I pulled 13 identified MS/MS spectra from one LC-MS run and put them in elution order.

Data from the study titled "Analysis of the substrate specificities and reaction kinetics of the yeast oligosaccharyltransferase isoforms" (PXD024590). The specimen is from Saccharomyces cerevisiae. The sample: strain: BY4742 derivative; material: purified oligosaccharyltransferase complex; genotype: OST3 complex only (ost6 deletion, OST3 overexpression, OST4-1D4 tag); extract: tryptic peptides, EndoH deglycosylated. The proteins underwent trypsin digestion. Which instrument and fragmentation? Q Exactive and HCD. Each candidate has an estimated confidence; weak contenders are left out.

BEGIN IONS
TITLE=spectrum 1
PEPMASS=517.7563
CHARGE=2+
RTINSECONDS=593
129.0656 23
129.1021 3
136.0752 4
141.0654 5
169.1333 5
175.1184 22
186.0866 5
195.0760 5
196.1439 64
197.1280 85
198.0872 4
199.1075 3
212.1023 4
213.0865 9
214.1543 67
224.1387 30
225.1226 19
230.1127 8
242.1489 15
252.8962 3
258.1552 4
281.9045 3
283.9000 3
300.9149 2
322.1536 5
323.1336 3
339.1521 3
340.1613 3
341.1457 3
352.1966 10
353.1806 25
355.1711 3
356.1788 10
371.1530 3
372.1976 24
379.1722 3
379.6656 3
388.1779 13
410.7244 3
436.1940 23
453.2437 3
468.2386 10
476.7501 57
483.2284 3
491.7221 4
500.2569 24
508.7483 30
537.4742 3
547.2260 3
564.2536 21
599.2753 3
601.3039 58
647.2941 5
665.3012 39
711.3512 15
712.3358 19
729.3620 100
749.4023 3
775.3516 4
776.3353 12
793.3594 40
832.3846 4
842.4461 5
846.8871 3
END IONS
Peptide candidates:
- QIQTQNM(+15.99)R (prob. 99%)
PTMs: oxidation on M7 | Theoretical neutral mass: 1033.4975 Da
Identified fragments: 175.1184 -> y1 | 322.1536 -> y2 | 436.1940 -> y3 | 564.2536 -> y4 | 665.3012 -> y5 | 793.3594 -> y6 | 242.1489 -> b2 | 258.1552 -> y2-CH4SO | 372.1976 -> y3-CH4SO | 500.2569 -> y4-CH4SO | 547.2260 -> y4-NH3 | 601.3039 -> y5-CH4SO | 647.2941 -> y5-H2O | 729.3620 -> y6-CH4SO | 775.3516 -> y6-H2O | 776.3353 -> y6-NH3 | 388.1779 -> y6-H2O²⁺ | 842.4461 -> y7-CH4SO | 224.1387 -> b2-H2O | 225.1226 -> b2-NH3 | 352.1966 -> b3-H2O | 353.1806 -> b3-NH3 | 453.2437 -> b4-H2O | 214.1543 -> a2 | 508.7483 -> precursor-H2O²⁺

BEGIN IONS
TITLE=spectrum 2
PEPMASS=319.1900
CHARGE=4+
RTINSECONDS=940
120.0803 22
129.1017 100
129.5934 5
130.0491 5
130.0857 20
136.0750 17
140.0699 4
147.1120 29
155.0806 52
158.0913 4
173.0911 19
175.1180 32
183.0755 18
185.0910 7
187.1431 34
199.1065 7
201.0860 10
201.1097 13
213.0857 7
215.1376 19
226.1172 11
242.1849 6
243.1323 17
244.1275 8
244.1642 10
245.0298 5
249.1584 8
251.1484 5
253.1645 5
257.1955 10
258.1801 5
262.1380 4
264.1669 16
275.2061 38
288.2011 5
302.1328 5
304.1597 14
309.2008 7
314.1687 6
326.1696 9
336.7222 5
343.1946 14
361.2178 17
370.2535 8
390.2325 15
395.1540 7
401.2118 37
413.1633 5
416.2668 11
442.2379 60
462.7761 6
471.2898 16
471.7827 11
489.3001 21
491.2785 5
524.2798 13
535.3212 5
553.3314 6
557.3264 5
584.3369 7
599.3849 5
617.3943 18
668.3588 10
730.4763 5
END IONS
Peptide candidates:
- IEAETIKVDKK (prob. 99%)
PTMs: none | Theoretical neutral mass: 1272.7289 Da
Identified fragments: 147.1120 -> y1 | 275.2061 -> y2 | 390.2325 -> y3 | 489.3001 -> y4 | 617.3943 -> y5 | 309.2008 -> y5²⁺ | 730.4763 -> y6 | 244.1642 -> y6³⁺ | 416.2668 -> y7²⁺ | 243.1323 -> b2 | 314.1687 -> b3 | 129.1017 -> y1-H2O | 130.0857 -> y1-NH3 | 257.1955 -> y2-H2O | 258.1801 -> y2-NH3 | 129.5934 -> y2-NH3²⁺ | 471.2898 -> y4-H2O | 599.3849 -> y5-H2O | 471.7827 -> y8-H2O²⁺ | 215.1376 -> a2 | 302.1328 -> int AET | 343.1946 -> int KVD

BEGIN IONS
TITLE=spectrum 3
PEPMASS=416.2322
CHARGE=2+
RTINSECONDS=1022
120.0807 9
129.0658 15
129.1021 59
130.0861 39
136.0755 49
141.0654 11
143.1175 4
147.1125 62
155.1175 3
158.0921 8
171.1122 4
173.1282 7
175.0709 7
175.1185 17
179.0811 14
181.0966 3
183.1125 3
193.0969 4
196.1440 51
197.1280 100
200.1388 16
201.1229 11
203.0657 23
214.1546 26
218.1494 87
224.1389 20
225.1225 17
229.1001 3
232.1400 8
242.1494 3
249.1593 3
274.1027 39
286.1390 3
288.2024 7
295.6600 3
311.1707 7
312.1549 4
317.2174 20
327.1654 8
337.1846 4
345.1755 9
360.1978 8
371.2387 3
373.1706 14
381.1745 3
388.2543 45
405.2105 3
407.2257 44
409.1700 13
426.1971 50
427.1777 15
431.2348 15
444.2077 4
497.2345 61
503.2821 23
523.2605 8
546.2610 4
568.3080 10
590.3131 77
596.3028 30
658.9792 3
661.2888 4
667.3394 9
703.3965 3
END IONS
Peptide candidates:
- KAEDIQK (prob. 85%)
- LTNDQLK (prob. 5%)
Different peptides fit this precursor.
PTMs: none | Theoretical neutral mass: 830.4498 Da
Identified fragments under the best match: 147.1125 -> y1 | 388.2543 -> y3 | 503.2821 -> y4 | 200.1388 -> b2 | 444.2077 -> b4 | 129.1021 -> y1-H2O | 130.0861 -> y1-NH3 | 183.1125 -> b2-NH3 | 311.1707 -> b3-H2O | 312.1549 -> b3-NH3 | 426.1971 -> b4-H2O | 427.1777 -> b4-NH3 | 667.3394 -> b6-H2O | 407.2257 -> precursor-H2O²⁺

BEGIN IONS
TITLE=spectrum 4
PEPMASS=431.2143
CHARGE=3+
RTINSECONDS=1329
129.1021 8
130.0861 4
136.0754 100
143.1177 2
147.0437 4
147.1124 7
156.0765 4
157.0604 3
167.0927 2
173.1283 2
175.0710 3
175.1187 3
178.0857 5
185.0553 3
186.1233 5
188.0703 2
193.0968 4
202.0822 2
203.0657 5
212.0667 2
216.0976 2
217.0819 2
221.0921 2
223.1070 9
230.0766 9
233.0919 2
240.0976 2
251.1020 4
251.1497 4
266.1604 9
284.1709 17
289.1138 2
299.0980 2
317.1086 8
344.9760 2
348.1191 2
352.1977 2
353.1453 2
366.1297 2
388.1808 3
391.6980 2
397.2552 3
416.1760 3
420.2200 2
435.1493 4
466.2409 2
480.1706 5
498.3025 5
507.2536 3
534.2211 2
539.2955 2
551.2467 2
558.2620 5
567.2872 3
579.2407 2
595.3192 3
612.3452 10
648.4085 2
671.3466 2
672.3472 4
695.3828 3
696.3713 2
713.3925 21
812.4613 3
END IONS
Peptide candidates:
- YSDNVTNTLHK (prob. 99%)
PTMs: none | Theoretical neutral mass: 1290.6204 Da
Identified fragments: 147.1124 -> y1 | 284.1709 -> y2 | 397.2552 -> y3 | 498.3025 -> y4 | 612.3452 -> y5 | 713.3925 -> y6 | 812.4613 -> y7 | 251.1020 -> b2 | 366.1297 -> b3 | 480.1706 -> b4 | 579.2407 -> b5 | 129.1021 -> y1-H2O | 130.0861 -> y1-NH3 | 266.1604 -> y2-H2O | 595.3192 -> y5-NH3 | 695.3828 -> y6-H2O | 696.3713 -> y6-NH3 | 233.0919 -> b2-H2O | 348.1191 -> b3-H2O | 223.1070 -> a2 | 551.2467 -> a5 | 175.0710 -> int SD-CO | 185.0553 -> int SD-H2O | 202.0822 -> int DN-CO | 203.0657 -> int SD | 216.0976 -> int TN | 230.0766 -> int DN | 251.1497 -> int LH | 299.0980 -> int SDN-H2O | 317.1086 -> int SDN | 352.1977 -> int TLH | 416.1760 -> int SDNV | 466.2409 -> int NTLH | 136.0754 -> imm Y

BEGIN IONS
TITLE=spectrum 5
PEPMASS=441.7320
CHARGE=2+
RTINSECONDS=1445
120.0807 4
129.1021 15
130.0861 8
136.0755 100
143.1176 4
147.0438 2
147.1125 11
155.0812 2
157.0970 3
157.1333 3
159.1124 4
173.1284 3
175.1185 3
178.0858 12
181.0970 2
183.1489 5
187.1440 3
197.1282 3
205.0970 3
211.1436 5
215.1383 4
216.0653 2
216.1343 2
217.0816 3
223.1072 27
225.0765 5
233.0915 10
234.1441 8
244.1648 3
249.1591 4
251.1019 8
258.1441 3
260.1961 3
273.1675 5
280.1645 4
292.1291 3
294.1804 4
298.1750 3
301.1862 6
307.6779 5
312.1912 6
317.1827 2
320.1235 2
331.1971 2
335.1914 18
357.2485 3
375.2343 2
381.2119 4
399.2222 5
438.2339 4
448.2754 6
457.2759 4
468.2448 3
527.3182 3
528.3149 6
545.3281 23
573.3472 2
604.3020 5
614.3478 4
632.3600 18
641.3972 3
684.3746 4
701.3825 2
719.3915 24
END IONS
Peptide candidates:
- YSSPLTSK (prob. 99%)
PTMs: none | Theoretical neutral mass: 881.4494 Da
Identified fragments: 147.1125 -> y1 | 234.1441 -> y2 | 335.1914 -> y3 | 448.2754 -> y4 | 545.3281 -> y5 | 273.1675 -> y5²⁺ | 632.3600 -> y6 | 719.3915 -> y7 | 251.1019 -> b2 | 129.1021 -> y1-H2O | 130.0861 -> y1-NH3 | 216.1343 -> y2-H2O | 317.1827 -> y3-H2O | 527.3182 -> y5-H2O | 614.3478 -> y6-H2O | 307.6779 -> y6-H2O²⁺ | 701.3825 -> y7-H2O | 233.0915 -> b2-H2O | 320.1235 -> b3-H2O | 223.1072 -> a2 | 183.1489 -> int PL-CO | 187.1440 -> int LT-CO | 197.1282 -> int LT-H2O | 211.1436 -> int PL | 215.1383 -> int LT | 280.1645 -> int SPL-H2O | 294.1804 -> int PLT-H2O | 298.1750 -> int SPL | 312.1912 -> int PLT | 399.2222 -> int SPLT | 136.0755 -> imm Y

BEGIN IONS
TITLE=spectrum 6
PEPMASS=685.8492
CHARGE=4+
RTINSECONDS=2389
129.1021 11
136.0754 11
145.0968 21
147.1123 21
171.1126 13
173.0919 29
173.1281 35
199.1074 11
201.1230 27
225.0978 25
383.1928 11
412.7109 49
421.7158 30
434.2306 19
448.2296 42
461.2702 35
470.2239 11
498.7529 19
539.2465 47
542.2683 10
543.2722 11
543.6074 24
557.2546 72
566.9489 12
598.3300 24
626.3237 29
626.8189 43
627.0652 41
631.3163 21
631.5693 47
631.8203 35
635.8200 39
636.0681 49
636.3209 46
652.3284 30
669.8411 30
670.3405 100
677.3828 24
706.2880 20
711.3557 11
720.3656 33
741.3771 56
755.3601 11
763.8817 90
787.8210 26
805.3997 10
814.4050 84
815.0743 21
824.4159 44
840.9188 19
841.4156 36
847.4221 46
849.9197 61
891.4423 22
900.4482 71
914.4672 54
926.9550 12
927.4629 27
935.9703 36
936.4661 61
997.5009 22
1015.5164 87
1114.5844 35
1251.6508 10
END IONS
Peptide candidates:
- ISPPTSSSIATATSTSHVTGTASHSNIK (prob. 99%)
PTMs: none | Theoretical neutral mass: 2739.3675 Da
Identified fragments: 147.1123 -> y1 | 461.2702 -> y4 | 598.3300 -> y5 | 914.4672 -> y9 | 1015.5164 -> y10 | 1114.5844 -> y11 | 1251.6508 -> y12 | 626.3237 -> y12²⁺ | 669.8411 -> y13²⁺ | 720.3656 -> y14²⁺ | 763.8817 -> y15²⁺ | 814.4050 -> y16²⁺ | 543.2722 -> y16³⁺ | 849.9197 -> y17²⁺ | 566.9489 -> y17³⁺ | 900.4482 -> y18²⁺ | 935.9703 -> y19²⁺ | 815.0743 -> y25³⁺ | 847.4221 -> y26³⁺ | 635.8200 -> y26⁴⁺ | 201.1230 -> b2 | 670.3405 -> b7 | 129.1021 -> y1-H2O | 997.5009 -> y10-H2O | 711.3557 -> y14-H2O²⁺ | 755.3601 -> y15-NH3²⁺ | 805.3997 -> y16-H2O²⁺ | 840.9188 -> y17-H2O²⁺ | 841.4156 -> y17-NH3²⁺ | 891.4423 -> y18-H2O²⁺ | 926.9550 -> y19-H2O²⁺ | 652.3284 -> b7-H2O | 173.1281 -> a2 | 145.0968 -> int AT-CO | 171.1126 -> int PT-CO | 173.0919 -> int AT | 199.1074 -> int PT | 225.0978 -> int SH | 383.1928 -> int SPPT | 470.2239 -> int PPTSS | 557.2546 -> int PPTSSS | 636.0681 -> y26⁴⁺+i | 636.3209 -> y26⁴⁺+2i | 936.4661 -> y19²⁺+i

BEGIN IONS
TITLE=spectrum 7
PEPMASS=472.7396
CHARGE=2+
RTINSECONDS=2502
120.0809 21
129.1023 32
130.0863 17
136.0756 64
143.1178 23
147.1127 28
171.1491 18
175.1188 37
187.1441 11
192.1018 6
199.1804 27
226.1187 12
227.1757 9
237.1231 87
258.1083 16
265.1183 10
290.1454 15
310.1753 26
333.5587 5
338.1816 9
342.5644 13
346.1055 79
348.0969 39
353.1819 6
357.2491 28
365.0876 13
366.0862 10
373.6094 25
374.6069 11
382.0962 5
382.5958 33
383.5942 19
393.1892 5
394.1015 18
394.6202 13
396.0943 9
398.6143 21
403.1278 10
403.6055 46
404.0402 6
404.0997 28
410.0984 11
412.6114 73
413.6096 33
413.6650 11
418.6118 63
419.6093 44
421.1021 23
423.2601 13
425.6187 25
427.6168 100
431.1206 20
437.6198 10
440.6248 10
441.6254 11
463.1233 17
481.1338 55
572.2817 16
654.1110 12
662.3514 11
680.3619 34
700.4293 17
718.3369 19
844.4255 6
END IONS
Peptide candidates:
- TYEQLYK (prob. 95%)
PTMs: none | Theoretical neutral mass: 943.4651 Da
Identified fragments: 147.1127 -> y1 | 310.1753 -> y2 | 423.2601 -> y3 | 680.3619 -> y5 | 265.1183 -> b2 | 129.1023 -> y1-H2O | 130.0863 -> y1-NH3 | 662.3514 -> y5-H2O | 237.1231 -> a2 | 136.0756 -> imm Y

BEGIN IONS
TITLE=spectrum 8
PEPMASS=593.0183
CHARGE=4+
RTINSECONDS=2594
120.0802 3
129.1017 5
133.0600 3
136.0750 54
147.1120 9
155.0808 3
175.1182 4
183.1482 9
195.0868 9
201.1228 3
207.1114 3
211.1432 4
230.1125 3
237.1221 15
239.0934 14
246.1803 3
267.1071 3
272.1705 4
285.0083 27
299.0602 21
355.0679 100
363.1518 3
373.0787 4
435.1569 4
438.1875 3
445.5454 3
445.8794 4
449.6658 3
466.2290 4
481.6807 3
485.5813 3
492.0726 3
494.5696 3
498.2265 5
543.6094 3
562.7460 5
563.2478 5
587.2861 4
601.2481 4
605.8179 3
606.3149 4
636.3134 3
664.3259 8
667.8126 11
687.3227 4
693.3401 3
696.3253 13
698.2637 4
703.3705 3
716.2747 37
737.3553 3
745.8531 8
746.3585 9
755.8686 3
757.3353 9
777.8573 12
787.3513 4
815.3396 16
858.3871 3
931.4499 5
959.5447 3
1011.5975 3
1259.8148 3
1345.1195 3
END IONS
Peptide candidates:
- HGWGYDVYGPIEHTSHNM(+15.99)PR (prob. 99%)
PTMs: oxidation on M18 | Theoretical neutral mass: 2368.0443 Da
Identified fragments: 175.1182 -> y1 | 272.1705 -> y2 | 757.3353 -> y6 | 858.3871 -> y7 | 498.2265 -> y8²⁺ | 562.7460 -> y9²⁺ | 667.8126 -> y11²⁺ | 445.5454 -> y11³⁺ | 696.3253 -> y12²⁺ | 777.8573 -> y13²⁺ | 195.0868 -> b2 | 438.1875 -> b4 | 601.2481 -> b5 | 716.2747 -> b6 | 815.3396 -> b7 | 693.3401 -> y6-CH4SO | 931.4499 -> y8-CH4SO | 466.2290 -> y8-CH4SO²⁺ | 664.3259 -> y12-CH4SO²⁺ | 687.3227 -> y12-H2O²⁺ | 745.8531 -> y13-CH4SO²⁺ | 363.1518 -> b3-H2O | 698.2637 -> b6-H2O | 787.3513 -> a7 | 136.0750 -> imm Y | 445.8794 -> y11³⁺+i | 563.2478 -> y9²⁺+i | 746.3585 -> y13-CH4SO²⁺+i

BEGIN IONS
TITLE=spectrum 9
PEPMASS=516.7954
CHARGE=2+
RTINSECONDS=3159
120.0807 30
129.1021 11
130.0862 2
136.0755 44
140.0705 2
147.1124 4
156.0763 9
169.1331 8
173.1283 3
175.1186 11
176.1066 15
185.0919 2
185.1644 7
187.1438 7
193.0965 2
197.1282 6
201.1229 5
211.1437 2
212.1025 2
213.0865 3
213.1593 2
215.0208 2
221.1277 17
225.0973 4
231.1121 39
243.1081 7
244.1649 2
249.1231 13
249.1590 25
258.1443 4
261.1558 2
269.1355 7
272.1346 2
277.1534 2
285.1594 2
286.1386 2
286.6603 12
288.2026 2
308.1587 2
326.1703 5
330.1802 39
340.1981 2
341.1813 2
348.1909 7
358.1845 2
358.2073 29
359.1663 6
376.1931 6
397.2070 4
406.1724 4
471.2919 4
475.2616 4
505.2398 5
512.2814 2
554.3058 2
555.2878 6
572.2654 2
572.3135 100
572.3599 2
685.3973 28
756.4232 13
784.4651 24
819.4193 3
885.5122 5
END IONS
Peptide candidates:
- FTVLPVSNR (prob. 99%)
PTMs: none | Theoretical neutral mass: 1031.5764 Da
Identified fragments: 175.1186 -> y1 | 376.1931 -> y3 | 475.2616 -> y4 | 572.3135 -> y5 | 286.6603 -> y5²⁺ | 685.3973 -> y6 | 784.4651 -> y7 | 885.5122 -> y8 | 249.1231 -> b2 | 348.1909 -> b3 | 272.1346 -> y2-NH3 | 358.1845 -> y3-H2O | 359.1663 -> y3-NH3 | 554.3058 -> y5-H2O | 555.2878 -> y5-NH3 | 231.1121 -> b2-H2O | 330.1802 -> b3-H2O | 221.1277 -> a2 | 169.1331 -> int PV-CO | 173.1283 -> int TV-CO | 185.1644 -> int VL-CO | 197.1282 -> int PV | 201.1229 -> int TV | 211.1437 -> int LP | 213.1593 -> int VL | 120.0807 -> imm F

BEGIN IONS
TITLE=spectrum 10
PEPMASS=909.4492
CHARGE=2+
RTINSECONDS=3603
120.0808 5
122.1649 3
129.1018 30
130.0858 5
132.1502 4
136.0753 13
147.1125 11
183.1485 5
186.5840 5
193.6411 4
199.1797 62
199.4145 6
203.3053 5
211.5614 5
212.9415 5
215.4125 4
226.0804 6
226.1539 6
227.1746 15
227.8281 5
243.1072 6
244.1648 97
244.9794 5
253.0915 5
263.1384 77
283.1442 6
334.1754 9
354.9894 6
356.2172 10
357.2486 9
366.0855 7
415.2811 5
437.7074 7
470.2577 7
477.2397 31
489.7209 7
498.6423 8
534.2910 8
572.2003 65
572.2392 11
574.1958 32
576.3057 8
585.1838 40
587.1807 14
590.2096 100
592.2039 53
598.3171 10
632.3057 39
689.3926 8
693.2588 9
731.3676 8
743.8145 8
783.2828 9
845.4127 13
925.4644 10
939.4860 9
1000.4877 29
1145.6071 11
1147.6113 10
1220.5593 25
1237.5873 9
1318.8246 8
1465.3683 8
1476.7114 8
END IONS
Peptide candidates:
- IIENQNNFNVC(+57.02)DIPK (prob. 99%)
PTMs: carbamidomethylation on C11 | Theoretical neutral mass: 1816.8778 Da
Identified fragments: 147.1125 -> y1 | 244.1648 -> y2 | 357.2486 -> y3 | 632.3057 -> y5 | 731.3676 -> y6 | 845.4127 -> y7 | 1220.5593 -> y10 | 227.1746 -> b2 | 356.2172 -> b3 | 470.2577 -> b4 | 598.3171 -> b5 | 129.1018 -> y1-H2O | 130.0858 -> y1-NH3 | 226.1539 -> y2-H2O | 199.1797 -> a2 | 120.0808 -> imm F

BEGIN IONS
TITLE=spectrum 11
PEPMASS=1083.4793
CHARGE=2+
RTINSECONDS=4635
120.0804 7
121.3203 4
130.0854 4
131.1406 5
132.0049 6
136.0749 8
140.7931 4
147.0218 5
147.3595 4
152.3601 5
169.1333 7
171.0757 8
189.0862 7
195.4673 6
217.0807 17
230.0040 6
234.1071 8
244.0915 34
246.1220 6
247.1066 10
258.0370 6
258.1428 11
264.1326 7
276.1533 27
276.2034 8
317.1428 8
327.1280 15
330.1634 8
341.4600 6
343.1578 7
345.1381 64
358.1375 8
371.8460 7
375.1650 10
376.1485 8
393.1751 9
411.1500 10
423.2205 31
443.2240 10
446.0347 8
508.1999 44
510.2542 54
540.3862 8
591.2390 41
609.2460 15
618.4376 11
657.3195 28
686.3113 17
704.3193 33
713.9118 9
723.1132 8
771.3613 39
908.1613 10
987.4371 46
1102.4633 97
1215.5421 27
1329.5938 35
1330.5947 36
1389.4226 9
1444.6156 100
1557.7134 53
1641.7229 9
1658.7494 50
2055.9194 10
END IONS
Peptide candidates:
- TDQYTIDNIDSENFSFEK (prob. 99%)
PTMs: none | Theoretical neutral mass: 2164.9437 Da
Identified fragments: 276.1533 -> y2 | 423.2205 -> y3 | 510.2542 -> y4 | 657.3195 -> y5 | 771.3613 -> y6 | 987.4371 -> y8 | 1102.4633 -> y9 | 1215.5421 -> y10 | 1329.5938 -> y11 | 1444.6156 -> y12 | 1658.7494 -> y14 | 217.0807 -> b2 | 345.1381 -> b3 | 508.1999 -> b4 | 609.2460 -> b5 | 130.0854 -> y1-NH3 | 258.1428 -> y2-H2O | 1641.7229 -> y14-NH3 | 327.1280 -> b3-H2O | 591.2390 -> b5-H2O | 704.3193 -> b6-H2O | 189.0862 -> a2 | 317.1428 -> a3 | 244.0915 -> int DQ | 330.1634 -> int TID | 343.1578 -> int IDN | 375.1650 -> int QYT-H2O | 393.1751 -> int QYT | 120.0804 -> imm F | 136.0749 -> imm Y | 1330.5947 -> y11+i

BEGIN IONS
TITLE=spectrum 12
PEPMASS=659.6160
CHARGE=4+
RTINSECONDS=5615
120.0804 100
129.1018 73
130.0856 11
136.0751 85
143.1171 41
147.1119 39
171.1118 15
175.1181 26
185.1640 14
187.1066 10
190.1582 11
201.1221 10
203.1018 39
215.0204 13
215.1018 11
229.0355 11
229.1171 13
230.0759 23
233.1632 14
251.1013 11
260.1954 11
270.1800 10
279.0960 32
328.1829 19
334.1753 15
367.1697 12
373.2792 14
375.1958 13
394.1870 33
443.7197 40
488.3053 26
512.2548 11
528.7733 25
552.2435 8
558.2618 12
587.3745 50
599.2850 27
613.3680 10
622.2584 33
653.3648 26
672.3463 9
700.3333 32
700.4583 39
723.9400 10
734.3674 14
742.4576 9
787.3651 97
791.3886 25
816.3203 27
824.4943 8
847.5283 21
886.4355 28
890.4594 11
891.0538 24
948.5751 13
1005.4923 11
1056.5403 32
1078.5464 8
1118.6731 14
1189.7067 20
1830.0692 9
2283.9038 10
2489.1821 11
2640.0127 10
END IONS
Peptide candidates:
- YDIKDVGVDNAGAKAGLTFLVDLIK (prob. 99%)
PTMs: none | Theoretical neutral mass: 2634.4269 Da
Identified fragments: 147.1119 -> y1 | 260.1954 -> y2 | 373.2792 -> y3 | 488.3053 -> y4 | 587.3745 -> y5 | 700.4583 -> y6 | 847.5283 -> y7 | 948.5751 -> y8 | 1118.6731 -> y10 | 1189.7067 -> y11 | 279.0960 -> b2 | 734.3674 -> b6 | 791.3886 -> b7 | 890.4594 -> b8 | 1005.4923 -> b9 | 129.1018 -> y1-H2O | 130.0856 -> y1-NH3 | 886.4355 -> b18-NH3²⁺ | 251.1013 -> a2 | 328.1829 -> int LVD | 120.0804 -> imm F | 136.0751 -> imm Y

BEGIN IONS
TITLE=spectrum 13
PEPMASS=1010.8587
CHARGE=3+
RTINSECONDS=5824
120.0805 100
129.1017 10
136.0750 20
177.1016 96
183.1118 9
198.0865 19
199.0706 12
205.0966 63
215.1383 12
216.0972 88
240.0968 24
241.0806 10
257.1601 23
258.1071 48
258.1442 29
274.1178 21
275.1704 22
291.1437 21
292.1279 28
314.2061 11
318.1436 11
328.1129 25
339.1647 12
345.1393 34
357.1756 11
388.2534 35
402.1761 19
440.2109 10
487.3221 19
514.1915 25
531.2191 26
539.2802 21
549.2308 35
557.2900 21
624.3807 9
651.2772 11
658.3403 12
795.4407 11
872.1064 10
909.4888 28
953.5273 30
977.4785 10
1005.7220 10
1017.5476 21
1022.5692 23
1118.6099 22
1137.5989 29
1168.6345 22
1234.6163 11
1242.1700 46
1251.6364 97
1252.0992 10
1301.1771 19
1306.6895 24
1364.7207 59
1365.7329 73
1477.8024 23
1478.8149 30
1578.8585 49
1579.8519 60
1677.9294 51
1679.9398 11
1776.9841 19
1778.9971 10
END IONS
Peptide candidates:
- GFSQEFTSIEQVVTLINDLNGNHVIQK (prob. 99%)
PTMs: none | Theoretical neutral mass: 3029.5458 Da
Identified fragments: 275.1704 -> y2 | 388.2534 -> y3 | 487.3221 -> y4 | 624.3807 -> y5 | 795.4407 -> y7 | 909.4888 -> y8 | 1022.5692 -> y9 | 1137.5989 -> y10 | 1251.6364 -> y11 | 1364.7207 -> y12 | 1477.8024 -> y13 | 1578.8585 -> y14 | 1677.9294 -> y15 | 1776.9841 -> y16 | 1017.5476 -> y18²⁺ | 205.0966 -> b2 | 292.1279 -> b3 | 549.2308 -> b5 | 129.1017 -> y1-H2O | 257.1601 -> y2-H2O | 258.1442 -> y2-NH3 | 1234.6163 -> y11-NH3 | 274.1178 -> b3-H2O | 402.1761 -> b4-H2O | 531.2191 -> b5-H2O | 177.1016 -> a2 | 198.0865 -> int SQ-H2O | 215.1383 -> int TL | 216.0972 -> int SQ | 240.0968 -> int QE-H2O | 258.1071 -> int QE | 314.2061 -> int VTL | 339.1647 -> int EQV-H2O | 345.1393 -> int SQE | 357.1756 -> int EQV | 120.0805 -> imm F | 1365.7329 -> y12+i | 1478.8149 -> y13+i | 1579.8519 -> y14+i